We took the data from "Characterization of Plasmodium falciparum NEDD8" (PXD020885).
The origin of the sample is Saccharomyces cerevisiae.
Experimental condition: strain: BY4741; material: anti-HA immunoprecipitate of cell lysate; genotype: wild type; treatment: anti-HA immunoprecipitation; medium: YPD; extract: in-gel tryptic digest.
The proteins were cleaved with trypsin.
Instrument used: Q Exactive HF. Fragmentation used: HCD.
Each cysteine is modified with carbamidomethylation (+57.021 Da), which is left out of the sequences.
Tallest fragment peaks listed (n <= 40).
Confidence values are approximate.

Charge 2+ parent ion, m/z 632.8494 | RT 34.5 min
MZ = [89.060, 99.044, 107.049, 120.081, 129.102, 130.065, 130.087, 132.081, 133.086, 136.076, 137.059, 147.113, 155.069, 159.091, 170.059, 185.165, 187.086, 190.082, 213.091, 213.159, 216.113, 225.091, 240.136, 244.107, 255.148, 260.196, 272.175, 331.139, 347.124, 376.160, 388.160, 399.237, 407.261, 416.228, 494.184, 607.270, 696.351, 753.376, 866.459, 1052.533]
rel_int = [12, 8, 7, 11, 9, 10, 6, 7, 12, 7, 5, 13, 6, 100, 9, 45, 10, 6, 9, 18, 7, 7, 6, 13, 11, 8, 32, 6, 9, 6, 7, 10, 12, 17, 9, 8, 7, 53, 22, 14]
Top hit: LVWIGSSDFLK (99%)
Molecular formula: C61H93N13O16
Precursor error: -1.6 ppm
Backbone bonds with an ion: 7 of 10
Order not shown by the fragments: L1-V2, S6-D8
Fragment annotation: 147.113 y1 | 260.196 y2 | 407.261 y3 | 696.351 y6 | 753.376 y7 | 866.459 y8 | 1052.533 y9 | 213.159 b2 | 399.237 b3 | 129.102 y1-H2O | 130.087 y1-NH3 | 185.165 a2 | 120.081 imm(F) | 159.091 imm(W)